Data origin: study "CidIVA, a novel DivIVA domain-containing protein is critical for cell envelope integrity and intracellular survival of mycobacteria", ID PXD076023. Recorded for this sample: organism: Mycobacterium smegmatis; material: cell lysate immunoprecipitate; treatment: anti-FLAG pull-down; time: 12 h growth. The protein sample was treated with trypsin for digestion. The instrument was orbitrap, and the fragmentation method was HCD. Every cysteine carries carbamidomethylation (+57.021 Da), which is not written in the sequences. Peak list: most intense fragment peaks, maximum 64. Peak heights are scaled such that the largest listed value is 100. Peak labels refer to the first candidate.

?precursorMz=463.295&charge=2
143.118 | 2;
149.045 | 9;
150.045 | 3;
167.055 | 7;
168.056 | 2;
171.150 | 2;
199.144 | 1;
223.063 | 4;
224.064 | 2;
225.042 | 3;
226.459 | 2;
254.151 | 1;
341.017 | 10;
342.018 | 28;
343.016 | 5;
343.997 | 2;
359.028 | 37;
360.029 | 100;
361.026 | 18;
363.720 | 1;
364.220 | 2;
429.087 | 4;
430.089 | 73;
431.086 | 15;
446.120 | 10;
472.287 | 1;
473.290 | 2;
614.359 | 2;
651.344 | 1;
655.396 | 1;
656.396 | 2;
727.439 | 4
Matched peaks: 614.359 = y6 | 727.439 = y7 +L | 364.220 = y7 2+ | 199.144 = b2 +VV | 171.150 = a2
Interpretation: VVLTGIPAR
Confidence in the match: 0.85
Runners-up: another sequence or form - 0.15
Modified residues: none | Molecular formula: C42H76N12O11 | Cleavages seen: 2 of 8 | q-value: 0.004 | Observed mass: 924.575 Da | Order not shown by the fragments: T4-R9